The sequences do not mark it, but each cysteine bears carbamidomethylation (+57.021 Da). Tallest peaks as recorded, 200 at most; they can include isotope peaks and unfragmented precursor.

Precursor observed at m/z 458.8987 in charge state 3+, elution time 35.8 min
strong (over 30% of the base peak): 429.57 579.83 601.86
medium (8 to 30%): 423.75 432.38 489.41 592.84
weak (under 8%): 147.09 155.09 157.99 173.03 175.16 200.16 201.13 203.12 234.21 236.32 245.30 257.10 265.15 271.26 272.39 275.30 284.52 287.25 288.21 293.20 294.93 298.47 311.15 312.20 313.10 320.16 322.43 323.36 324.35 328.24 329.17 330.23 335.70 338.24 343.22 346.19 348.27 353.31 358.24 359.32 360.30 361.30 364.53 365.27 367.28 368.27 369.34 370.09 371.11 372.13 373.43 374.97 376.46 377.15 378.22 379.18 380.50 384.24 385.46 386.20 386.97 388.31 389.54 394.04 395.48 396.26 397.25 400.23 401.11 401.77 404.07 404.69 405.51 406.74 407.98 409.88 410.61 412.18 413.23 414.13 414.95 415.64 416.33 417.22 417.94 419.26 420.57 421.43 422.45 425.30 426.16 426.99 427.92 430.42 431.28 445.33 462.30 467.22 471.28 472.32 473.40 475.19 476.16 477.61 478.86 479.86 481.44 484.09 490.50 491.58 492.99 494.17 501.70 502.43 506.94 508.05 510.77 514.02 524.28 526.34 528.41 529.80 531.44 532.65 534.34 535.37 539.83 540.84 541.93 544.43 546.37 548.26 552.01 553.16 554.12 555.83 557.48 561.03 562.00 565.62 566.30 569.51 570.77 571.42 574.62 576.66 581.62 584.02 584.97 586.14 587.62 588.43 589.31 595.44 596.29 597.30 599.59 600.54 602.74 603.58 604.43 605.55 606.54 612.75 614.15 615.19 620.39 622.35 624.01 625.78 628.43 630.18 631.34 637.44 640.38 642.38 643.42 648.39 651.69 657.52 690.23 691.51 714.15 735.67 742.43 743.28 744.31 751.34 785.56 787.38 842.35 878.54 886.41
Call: TAAENEFVTLKK with an aluminium ion in place of three protons (+23.958 Da); the site is not settled
P(correct): 90%
Neutral mass: 1373.674 Da
Peak labels:
  388.31 y3
  489.41 y4
  588.43 y5
  432.38 y7^2
  566.30 y9^2
  601.86 y10^2
  637.44 y11^2
  787.38 b7
  471.28 y4-18
  423.75 y7-18^2
  592.84 y10-18^2
  490.50 y4 M+1
  589.31 y5 M+1

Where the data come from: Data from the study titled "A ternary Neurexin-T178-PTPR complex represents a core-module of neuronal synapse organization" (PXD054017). Species in the dataset: Mus musculus and Rattus norvegicus. Sample conditions: material: brain membrane fraction; genotype: HA-NLGN1 knock-in; treatment: affinity purification with anti-HA-NLGN1; method: Orbitrap Elite, CID top10. Proteolysis: trypsin. Fragment tolerance: 0.5 m/z.